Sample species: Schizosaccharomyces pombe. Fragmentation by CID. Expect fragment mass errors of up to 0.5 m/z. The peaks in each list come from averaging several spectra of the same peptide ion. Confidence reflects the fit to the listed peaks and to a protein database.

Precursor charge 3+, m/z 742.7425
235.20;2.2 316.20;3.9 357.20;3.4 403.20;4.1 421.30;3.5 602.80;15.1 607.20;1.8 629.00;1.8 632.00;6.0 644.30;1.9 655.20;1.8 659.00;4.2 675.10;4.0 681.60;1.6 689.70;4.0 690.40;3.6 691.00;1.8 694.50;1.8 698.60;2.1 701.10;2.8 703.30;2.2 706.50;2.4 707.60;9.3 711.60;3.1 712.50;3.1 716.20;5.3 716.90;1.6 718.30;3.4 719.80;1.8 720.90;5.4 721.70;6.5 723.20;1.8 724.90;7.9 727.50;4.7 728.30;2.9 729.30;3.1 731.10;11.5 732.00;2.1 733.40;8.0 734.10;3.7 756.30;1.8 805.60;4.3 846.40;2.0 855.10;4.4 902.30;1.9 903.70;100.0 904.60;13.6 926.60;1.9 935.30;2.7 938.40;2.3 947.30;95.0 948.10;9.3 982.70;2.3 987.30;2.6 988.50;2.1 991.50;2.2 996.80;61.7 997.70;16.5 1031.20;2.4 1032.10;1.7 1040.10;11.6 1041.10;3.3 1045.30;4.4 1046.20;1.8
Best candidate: FSVSPVVQVAVEVKNGNDLPK [fairly high]
PTMs: none
Theoretical neutral mass: 2225.2056 Da
Explained intensity: 60%
Protein match: Elongation factor 2 (eft201, O14460)
Protein positions: 483-503
Assigned peaks: 903.70 y17²⁺ | 947.30 y18²⁺ | 996.80 y19²⁺ | 602.80 y17³⁺ | 1040.10 y20²⁺ | 855.10 y16²⁺ | 805.60 y15²⁺ | 403.20 b4-H2O | 316.20 b3-H2O | 421.30 b4 | 357.20 y3 | 235.20 b2